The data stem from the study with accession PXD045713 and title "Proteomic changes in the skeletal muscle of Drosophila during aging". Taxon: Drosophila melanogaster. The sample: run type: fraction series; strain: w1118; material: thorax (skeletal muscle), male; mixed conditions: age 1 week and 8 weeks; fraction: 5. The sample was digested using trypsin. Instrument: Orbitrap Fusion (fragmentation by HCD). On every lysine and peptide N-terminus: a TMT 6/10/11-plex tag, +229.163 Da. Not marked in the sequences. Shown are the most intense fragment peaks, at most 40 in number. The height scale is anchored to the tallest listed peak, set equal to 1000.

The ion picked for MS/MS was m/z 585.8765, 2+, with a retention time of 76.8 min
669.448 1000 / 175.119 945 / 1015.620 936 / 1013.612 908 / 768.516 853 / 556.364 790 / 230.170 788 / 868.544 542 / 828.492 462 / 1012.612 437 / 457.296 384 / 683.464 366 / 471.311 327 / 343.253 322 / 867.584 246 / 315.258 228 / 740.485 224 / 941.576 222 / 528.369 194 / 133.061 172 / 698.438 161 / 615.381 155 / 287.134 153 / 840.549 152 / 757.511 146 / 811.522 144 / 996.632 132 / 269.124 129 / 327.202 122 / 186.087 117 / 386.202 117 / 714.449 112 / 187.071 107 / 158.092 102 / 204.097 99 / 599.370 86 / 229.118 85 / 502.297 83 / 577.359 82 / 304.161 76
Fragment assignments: y1 = 175.119; y2 = 304.161; y4 = 502.297; y5 = 615.381; y6 = 714.449; y7 = 828.492; b1 = 343.253; b2 = 457.296; b3 = 556.364; b4 = 669.448; b5 = 768.516; b6 = 867.584; b7 = 996.632; y1-NH3 = 158.092; y2-NH3 = 287.134; y3-NH3 = 386.202; a1 = 315.258; a3 = 528.369; precursor-NH3 2+ = 577.359; internal-VE = 229.118; internal-NVL = 327.202; whole tag = 230.170
Rank 1: LNVLVVER
Confidence in the match: good, 90%
Modified residues: only the fixed ones | Formula: C50[13C]4H96N13[15N]O14 | Calculated monoisotopic mass: 1169.7335 Da | Mass error: +4.2 ppm | Cleavages seen: 7 of 7 | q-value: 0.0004